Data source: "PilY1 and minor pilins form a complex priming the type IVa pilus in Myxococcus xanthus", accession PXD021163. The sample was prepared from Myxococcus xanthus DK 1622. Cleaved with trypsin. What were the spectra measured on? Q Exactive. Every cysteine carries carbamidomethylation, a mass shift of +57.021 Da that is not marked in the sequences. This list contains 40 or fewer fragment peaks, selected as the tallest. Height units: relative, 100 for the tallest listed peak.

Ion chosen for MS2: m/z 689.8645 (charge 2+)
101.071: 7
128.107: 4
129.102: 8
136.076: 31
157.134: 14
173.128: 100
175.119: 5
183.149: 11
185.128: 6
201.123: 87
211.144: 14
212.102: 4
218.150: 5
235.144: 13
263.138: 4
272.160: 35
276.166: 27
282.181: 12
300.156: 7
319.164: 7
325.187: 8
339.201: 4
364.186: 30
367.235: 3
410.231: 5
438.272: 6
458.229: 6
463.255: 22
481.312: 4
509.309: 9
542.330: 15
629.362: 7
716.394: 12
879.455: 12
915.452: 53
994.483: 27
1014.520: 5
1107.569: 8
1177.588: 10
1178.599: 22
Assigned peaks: y2 +AK 218.150, y5 +PNI 542.330, y6 +S 629.362, y7 +S 716.394, y8 +Y 879.455, y9 +D 994.483, y10 +I 1107.569, y11 +A 1178.599, b2 +TV 201.123, b3 +A 272.160, y1-18 129.102, b4-18 367.235, a2 173.128, AI-28 internal 157.134, AI internal 185.128, PN internal 212.102, AID internal 300.156, PNI internal 325.187, immonium Y 136.076
Match: TVAIDYSSPNIAK
Estimated probability: 0.99
Elemental formula: C61H99N15O21
Theoretical neutral mass: 1377.7140 Da
Precursor mass error: +0.3 ppm
Matched intensity: 61%
Backbone bonds with an ion: 8 of 12
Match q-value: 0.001
Protein: Arginine--tRNA ligase (argS, Q1D785)
Residues: 117-129
Residues whose order the peaks leave open: T1-V2, P9-I11, A12-K13